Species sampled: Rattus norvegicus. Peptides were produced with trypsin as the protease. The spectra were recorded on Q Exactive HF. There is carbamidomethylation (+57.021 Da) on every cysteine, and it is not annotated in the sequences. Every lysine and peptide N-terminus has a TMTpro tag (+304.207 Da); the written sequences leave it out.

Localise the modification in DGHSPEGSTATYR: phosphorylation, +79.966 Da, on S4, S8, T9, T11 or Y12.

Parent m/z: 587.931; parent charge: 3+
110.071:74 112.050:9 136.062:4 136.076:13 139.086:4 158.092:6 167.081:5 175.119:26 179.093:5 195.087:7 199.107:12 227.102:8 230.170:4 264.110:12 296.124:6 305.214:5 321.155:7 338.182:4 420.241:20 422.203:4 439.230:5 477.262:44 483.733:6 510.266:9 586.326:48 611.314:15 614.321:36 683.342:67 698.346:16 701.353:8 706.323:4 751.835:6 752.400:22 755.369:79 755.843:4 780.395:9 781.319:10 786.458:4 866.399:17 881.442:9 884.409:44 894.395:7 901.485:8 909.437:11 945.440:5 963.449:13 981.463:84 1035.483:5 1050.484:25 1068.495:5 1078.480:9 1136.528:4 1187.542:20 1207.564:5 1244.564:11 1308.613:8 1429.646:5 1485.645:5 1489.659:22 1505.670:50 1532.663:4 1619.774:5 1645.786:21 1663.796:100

S4 fits y7 at 755.369, y8 at 884.409 and y9 at 981.463; the alternative, S8, fails to. y7 at 755.369, y8 at 884.409 and y9 at 981.463: consistent with S4, not with T9. Checked against y7 at 755.369, y8 at 884.409 and y9 at 981.463: S4 fits, no fit for T11. S4 bears the modification, and the peptide is DGHS[+79.9663]PEGSTATYR.

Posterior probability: 0.99
Interpreted peaks:
y1 175.119
y2 338.182
y3 439.230
y4 510.266
y5 611.314
y6 698.346
y7 755.369
y8 884.409
y9 981.463
b1 420.241
b2 477.262
b3 614.321
b4 781.319
y1-NH3 158.092
y2-NH3 321.155
y3-NH3 422.203
y8-H2O 866.399
y9-H2O 963.449
y10-H3PO4 1050.484
y11-H3PO4 1187.542
y12-H3PO4 1244.564
b4-H3PO4 683.342
b5-H3PO4 780.395
b6-H3PO4 909.437
b7-H3PO4(2+) 483.733
a3 586.326
internal GH 195.087
internal PE-CO 199.107
internal PE 227.102
imm(H) 110.071
imm(Y) 136.076
cleaved tag 305.214